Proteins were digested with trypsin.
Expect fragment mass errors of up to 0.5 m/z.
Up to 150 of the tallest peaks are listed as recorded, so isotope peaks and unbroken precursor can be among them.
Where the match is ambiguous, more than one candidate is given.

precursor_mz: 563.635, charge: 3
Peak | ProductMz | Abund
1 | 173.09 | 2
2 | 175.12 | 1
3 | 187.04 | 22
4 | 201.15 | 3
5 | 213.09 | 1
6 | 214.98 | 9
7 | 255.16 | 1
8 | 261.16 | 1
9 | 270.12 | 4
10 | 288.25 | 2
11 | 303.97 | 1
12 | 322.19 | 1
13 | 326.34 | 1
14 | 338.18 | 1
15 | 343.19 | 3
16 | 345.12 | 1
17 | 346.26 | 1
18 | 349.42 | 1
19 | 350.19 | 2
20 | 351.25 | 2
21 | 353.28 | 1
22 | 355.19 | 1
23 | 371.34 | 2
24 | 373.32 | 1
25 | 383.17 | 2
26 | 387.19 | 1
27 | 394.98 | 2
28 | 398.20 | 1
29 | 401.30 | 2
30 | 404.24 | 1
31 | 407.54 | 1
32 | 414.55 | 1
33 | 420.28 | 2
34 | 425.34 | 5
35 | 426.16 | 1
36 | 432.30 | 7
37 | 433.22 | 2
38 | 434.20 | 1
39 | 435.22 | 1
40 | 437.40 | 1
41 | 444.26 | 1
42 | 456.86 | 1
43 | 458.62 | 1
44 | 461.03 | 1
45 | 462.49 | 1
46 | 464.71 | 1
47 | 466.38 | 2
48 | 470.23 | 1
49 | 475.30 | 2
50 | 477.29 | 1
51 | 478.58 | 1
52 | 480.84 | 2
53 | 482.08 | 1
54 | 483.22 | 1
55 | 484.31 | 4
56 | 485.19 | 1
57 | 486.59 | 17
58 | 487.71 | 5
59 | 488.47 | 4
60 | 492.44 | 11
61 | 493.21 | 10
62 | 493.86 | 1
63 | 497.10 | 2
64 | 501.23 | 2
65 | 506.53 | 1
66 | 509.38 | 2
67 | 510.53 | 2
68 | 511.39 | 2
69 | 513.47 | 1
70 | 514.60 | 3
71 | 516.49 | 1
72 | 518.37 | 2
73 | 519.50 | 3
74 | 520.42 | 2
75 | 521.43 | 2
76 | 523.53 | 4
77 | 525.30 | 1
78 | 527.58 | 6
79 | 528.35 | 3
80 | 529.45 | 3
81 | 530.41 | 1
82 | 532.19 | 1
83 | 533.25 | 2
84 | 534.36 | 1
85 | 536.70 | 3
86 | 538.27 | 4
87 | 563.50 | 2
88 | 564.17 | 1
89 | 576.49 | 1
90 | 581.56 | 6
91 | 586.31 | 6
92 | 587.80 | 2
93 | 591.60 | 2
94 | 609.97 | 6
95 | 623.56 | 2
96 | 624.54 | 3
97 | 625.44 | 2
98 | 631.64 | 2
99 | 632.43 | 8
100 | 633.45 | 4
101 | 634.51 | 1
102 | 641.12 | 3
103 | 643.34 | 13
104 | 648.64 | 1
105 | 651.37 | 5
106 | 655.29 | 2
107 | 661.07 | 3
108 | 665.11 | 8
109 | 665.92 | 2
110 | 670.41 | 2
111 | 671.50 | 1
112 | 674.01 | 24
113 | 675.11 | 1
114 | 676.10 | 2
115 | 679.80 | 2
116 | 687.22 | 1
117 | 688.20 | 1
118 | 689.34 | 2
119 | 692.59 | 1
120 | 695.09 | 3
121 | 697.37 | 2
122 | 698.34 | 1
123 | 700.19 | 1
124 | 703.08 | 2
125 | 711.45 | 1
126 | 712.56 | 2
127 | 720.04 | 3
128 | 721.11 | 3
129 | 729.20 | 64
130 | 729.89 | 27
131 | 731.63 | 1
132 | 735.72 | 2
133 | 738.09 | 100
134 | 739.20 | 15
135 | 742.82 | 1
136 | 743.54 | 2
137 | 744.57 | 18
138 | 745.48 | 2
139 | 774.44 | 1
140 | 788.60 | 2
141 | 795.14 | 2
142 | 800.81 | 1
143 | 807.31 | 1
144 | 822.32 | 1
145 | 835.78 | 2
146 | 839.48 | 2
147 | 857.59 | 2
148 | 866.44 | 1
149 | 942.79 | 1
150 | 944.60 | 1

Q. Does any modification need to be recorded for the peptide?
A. No, none.

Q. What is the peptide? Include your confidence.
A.
  TIQQDEWHLLHLR 0.99

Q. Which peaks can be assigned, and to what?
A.
738.09  y_11 2+
729.20  y_11-H2O 2+ or y_11-NH3 2+
674.01  y_10 2+
187.04  a_2
486.59  y_11-H2O 3+ or y_11-NH3 3+
492.44  y_11 3+
214.98  b_2
609.97  y_9 2+
586.31  b_5
651.37  y_5
425.34  y_3
538.27  y_4
343.19  b_3
426.16  y_3 isotope

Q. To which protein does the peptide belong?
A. Transmembrane protein 178A (Tmem178a, Q9CZ16, Mus musculus), residues 162 to 174.

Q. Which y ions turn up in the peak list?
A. y3, y4, y5, y9, y10 and y11.